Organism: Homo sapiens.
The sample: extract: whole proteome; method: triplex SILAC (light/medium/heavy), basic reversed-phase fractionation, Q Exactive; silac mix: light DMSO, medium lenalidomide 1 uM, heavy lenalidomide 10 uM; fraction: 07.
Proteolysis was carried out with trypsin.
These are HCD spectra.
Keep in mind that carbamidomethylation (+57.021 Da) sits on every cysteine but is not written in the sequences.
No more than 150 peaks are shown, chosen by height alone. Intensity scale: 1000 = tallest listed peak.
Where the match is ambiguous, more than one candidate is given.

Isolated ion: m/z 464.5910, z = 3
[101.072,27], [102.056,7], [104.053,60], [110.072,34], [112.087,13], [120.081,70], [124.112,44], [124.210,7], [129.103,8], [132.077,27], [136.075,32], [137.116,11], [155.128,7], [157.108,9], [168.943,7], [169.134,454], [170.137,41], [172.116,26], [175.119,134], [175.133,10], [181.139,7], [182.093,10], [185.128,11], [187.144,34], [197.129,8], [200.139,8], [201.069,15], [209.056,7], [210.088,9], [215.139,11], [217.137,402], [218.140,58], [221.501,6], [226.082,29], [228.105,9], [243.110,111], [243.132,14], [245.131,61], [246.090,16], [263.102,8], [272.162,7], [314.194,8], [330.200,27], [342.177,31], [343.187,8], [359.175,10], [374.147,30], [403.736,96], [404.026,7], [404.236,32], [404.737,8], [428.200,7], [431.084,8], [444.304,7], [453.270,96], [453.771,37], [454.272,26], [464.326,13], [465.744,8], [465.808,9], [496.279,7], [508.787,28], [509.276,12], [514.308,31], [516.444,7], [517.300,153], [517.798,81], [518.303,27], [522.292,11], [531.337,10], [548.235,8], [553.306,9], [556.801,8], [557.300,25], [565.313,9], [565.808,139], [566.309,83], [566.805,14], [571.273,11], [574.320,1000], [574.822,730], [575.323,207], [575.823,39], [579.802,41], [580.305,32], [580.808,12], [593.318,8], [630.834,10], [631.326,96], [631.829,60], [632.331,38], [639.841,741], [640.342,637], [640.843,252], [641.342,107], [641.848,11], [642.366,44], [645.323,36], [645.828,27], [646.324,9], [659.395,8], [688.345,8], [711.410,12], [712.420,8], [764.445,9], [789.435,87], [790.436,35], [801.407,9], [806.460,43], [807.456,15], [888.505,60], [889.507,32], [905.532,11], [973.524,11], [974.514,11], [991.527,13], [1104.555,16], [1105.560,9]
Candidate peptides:
* IMNQVFQSLRR (prob. 99%)
Elemental formula: C60H102N20O16S
Calculated mass: 1390.7503 Da
Mass error: +0.6 ppm
Bonds covered: 9 of 10
Protein match: FK506-binding protein 15 (FKBP15, Q5T1M5)
Species: Homo sapiens
Precursor neutral mass: 1390.751 Da
Residues whose order the peaks leave open: L9-R10
Labelled peaks: 101.072 (immonium Q) | 104.053 (immonium M) | 112.087 (immonium R-NH3) | 120.081 (immonium F) | 157.108 (y1-H2O) | 175.119 (y1) | 217.137 (a2) | 218.140 (a2 13C) | 243.110 (internal NQ) | 245.131 (b2) | 246.090 (internal MN) | 314.194 (y2-NH3) | 330.200 (y5²⁺) | 342.177 (internal NQV) | 359.175 (b3) | 374.147 (internal MNQ) | 403.736 (y6²⁺) | 404.236 (y6²⁺ 13C) | 404.737 (y6²⁺ 13C2) | 444.304 (y3) | 453.270 (y7²⁺) | 453.771 (y7²⁺ 13C) | 454.272 (y7²⁺ 13C2) | 508.787 (y8-NH3²⁺) | 514.308 (y4-NH3) | 517.300 (y8²⁺) | 517.798 (y8²⁺ 13C) | 518.303 (y8²⁺ 13C2) | 531.337 (y4) | 565.313 (y9-H2O²⁺) | 565.808 (y9-NH3²⁺) | 566.309 (y9-NH3²⁺ 13C) | 574.320 (y9²⁺) | 574.822 (y9²⁺ 13C) | 575.323 (y9²⁺ 13C2) | 575.823 (y9²⁺ 13C3) | 630.834 (y10-H2O²⁺) | 631.326 (y10-NH3²⁺) | 631.829 (y10-NH3²⁺ 13C) | 632.331 (y10-NH3²⁺ 13C2) | 639.841 (y10²⁺) | 640.342 (y10²⁺ 13C) | 640.843 (y10²⁺ 13C2) | 641.342 (y10²⁺ 13C3) | 642.366 (y5-NH3) | 659.395 (y5) | 789.435 (y6-NH3) | 790.436 (y6-NH3 13C) | 806.460 (y6) | 807.456 (y6 13C) | 888.505 (y7-NH3) | 889.507 (y7-NH3 13C) | 905.532 (y7)